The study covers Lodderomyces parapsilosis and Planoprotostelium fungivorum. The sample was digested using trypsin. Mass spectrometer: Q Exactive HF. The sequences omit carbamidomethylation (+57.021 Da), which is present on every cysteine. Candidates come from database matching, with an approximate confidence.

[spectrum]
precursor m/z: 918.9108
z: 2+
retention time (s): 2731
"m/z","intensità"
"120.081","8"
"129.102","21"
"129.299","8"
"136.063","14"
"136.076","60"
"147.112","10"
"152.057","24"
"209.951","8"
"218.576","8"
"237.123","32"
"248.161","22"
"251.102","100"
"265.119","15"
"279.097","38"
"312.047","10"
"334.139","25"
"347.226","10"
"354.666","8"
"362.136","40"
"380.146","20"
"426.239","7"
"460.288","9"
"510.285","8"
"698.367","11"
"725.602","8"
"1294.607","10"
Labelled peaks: 251.10 (a2) | 136.08 (immonium Y) | 362.14 (b3-H2O) | 279.10 (b2) | 237.12 (int. YT-CO) | 248.16 (y2) | 129.10 (y1-H2O) | 380.15 (b3) | 265.12 (int. YT) | 698.37 (y6) | 347.23 (y3) | 147.11 (y1) | 1294.61 (y12) | 510.29 (y4)
Best candidate: DYTYSGSTTYSTYVTK
Certainty: 0.99
Next best: n/a
Modified residues: none
Chemical formula: C82H117N17O31
Precursor mass error: -1.7 ppm
Share of listed intensity explained: 74%
Bonds covered: 8 of 15
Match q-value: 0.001
Protein match: VWFA domain-containing protein (PROFUN_06232, A0A2P6NE45)
Position in protein: 154-169
Measured neutral mass: 1835.807 Da